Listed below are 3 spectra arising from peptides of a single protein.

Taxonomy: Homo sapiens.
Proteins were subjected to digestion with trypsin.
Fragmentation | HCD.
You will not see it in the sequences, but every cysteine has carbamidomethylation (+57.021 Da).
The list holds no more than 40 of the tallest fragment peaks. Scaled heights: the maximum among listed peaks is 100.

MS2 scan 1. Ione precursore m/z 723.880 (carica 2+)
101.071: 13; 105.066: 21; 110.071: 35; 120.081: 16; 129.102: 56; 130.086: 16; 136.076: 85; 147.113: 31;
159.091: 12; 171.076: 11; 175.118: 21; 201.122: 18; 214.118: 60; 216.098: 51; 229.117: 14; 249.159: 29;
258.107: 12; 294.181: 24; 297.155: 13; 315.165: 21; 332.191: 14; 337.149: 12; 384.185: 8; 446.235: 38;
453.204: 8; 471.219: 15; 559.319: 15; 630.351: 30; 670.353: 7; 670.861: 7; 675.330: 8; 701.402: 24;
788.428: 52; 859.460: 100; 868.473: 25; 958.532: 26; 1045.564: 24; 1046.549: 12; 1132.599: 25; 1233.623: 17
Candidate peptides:
1) VNTSSVASAAINNAK, confident, 99%
Fragment annotation: 129.102 = y1-H2O | 130.086 = y1-NH3 | 147.113 = y1 | 201.122 = y2-NH3 | 214.118 = b2 | 216.098 = int. NT | 297.155 = b3-H2O | 315.165 = b3 | 332.191 = y3 | 384.185 = b4-H2O | 446.235 = y4 | 471.219 = b5-H2O | 559.319 = y5 | 630.351 = y6 | 701.402 = y7 | 788.428 = y8 | 859.460 = y9 | 958.532 = y10 | 1045.564 = y11 | 1132.599 = y12 | 1233.623 = y13

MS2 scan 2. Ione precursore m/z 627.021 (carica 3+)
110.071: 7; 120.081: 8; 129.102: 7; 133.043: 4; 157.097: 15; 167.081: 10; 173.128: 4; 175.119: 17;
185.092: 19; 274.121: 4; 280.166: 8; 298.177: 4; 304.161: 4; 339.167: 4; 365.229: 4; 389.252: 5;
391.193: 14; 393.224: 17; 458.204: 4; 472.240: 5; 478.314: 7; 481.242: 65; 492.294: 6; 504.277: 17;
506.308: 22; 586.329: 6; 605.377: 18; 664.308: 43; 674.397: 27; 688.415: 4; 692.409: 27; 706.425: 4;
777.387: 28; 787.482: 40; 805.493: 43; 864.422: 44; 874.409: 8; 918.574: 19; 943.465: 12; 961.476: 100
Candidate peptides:
1) IAAHIVSLLPSLCLSER, confident, 99%
Fragment annotation: 110.071 = imm(H) | 133.043 = imm(C(cam)) | 157.097 = int. PS-CO | 167.081 = int. PS-H2O | 175.119 = y1 | 185.092 = int. PS | 274.121 = int. LC | 280.166 = int. LPS-H2O | 298.177 = int. LPS | 304.161 = y2 | 365.229 = a4 | 391.193 = y3 | 393.224 = b4 | 458.204 = int. PSLC | 472.240 = y8-H2O²⁺ | 478.314 = a5 | 481.242 = y8²⁺ | 504.277 = y4 | 506.308 = b5 | 605.377 = b6 | 664.308 = y5 | 674.397 = b7-H2O | 692.409 = b7 | 777.387 = y6 | 787.482 = b8-H2O | 805.493 = b8 | 864.422 = y7 | 918.574 = b9 | 943.465 = y8-H2O | 961.476 = y8

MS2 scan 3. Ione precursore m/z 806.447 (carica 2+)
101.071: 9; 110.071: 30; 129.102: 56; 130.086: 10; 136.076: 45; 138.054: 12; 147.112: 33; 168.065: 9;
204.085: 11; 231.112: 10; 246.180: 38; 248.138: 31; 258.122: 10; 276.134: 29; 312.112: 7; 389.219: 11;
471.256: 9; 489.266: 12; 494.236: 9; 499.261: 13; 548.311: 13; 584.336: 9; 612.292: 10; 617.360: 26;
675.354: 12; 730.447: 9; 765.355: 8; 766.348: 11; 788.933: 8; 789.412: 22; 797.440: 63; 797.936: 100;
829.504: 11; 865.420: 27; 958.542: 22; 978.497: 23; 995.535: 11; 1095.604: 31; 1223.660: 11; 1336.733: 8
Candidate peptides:
1) QFIQHEVIKNEVK, confident, 99%
Fragment annotation: 101.071 = a1 | 110.071 = imm(H) | 129.102 = y1-H2O | 130.086 = y1-NH3 | 147.112 = y1 | 246.180 = y2 | 248.138 = a2 | 258.122 = b2-H2O | 276.134 = b2 | 389.219 = b3 | 471.256 = y4-H2O | 489.266 = y4 | 494.236 = int. QHEV | 499.261 = b4-H2O | 548.311 = y9²⁺ | 617.360 = y5 | 675.354 = b11-NH3²⁺ | 730.447 = y6 | 765.355 = b6-H2O | 766.348 = b6-NH3 | 797.440 = prec-H2O²⁺ | 797.936 = prec-NH3²⁺ | 829.504 = y7 | 865.420 = b7-NH3 | 958.542 = y8 | 978.497 = b8-NH3 | 995.535 = b8 | 1095.604 = y9 | 1223.660 = y10 | 1336.733 = y11

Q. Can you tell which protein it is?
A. Sperm-associated antigen 17 (SPAG17, Q6Q759).